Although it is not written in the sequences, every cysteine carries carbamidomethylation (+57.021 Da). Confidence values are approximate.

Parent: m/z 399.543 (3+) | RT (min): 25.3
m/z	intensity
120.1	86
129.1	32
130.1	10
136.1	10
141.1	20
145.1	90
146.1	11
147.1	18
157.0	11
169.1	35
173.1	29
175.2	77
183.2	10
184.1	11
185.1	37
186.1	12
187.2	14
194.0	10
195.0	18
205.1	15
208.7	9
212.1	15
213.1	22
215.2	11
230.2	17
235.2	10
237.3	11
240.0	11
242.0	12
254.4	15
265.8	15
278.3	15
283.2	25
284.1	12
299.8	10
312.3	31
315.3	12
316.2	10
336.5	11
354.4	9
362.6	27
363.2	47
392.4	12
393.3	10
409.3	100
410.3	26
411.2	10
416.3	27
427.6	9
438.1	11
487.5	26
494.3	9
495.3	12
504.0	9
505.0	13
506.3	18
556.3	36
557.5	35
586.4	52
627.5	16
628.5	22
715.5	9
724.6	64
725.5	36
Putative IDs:
- TAQTAPAFPHR	0.99
Mods: none; Molecular formula: C53H81N17O15; Explained intensity: 46%; Backbone bonds with an ion: 7 of 10; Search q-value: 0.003; Protein match: Aspartate carbamoyltransferase catalytic subunit (pyrB, A9W737); Species: Methylorubrum extorquens; Precursor neutral mass: 1195.607 Da
Fragment matches:
120.1	86	imm. F
129.1	32	?
130.1	10	?
136.1	10	?
141.1	20	?
145.1	90	a2
146.1	11	?
147.1	18	?
157.0	11	?
169.1	35	?
173.1	29	b2
175.2	77	y1
183.2	10	?
184.1	11	?
185.1	37	?
186.1	12	?
187.2	14	?
194.0	10	?
195.0	18	?
205.1	15	?
208.7	9	?
212.1	15	?
213.1	22	?
215.2	11	?
230.2	17	?
235.2	10	?
237.3	11	b5++
240.0	11	?
242.0	12	?
254.4	15	?
265.8	15	?
278.3	15	?
283.2	25	b3-H2O
284.1	12	?
299.8	10	?
312.3	31	y2
315.3	12	?
316.2	10	?
336.5	11	?
354.4	9	?
362.6	27	?
363.2	47	y6++
392.4	12	?
393.3	10	?
409.3	100	y3
410.3	26	y3 isotope
411.2	10	?
416.3	27	?
427.6	9	?
438.1	11	?
487.5	26	?
494.3	9	?
495.3	12	?
504.0	9	?
505.0	13	?
506.3	18	?
556.3	36	y4
557.5	35	?
586.4	52	?
627.5	16	y5
628.5	22	?
715.5	9	?
724.6	64	y6
725.5	36	y6 isotope

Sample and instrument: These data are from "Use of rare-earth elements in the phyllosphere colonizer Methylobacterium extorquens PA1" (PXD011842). Origin (species): Methylorubrum extorquens PA1. Sample details: strain: PA1; material: bacterial cells. Proteins were proteolysed with trypsin. Instrument used: Orbitrap Fusion. Fragmentation used: HCD. Fragment m/z values are accurate only to about 0.5.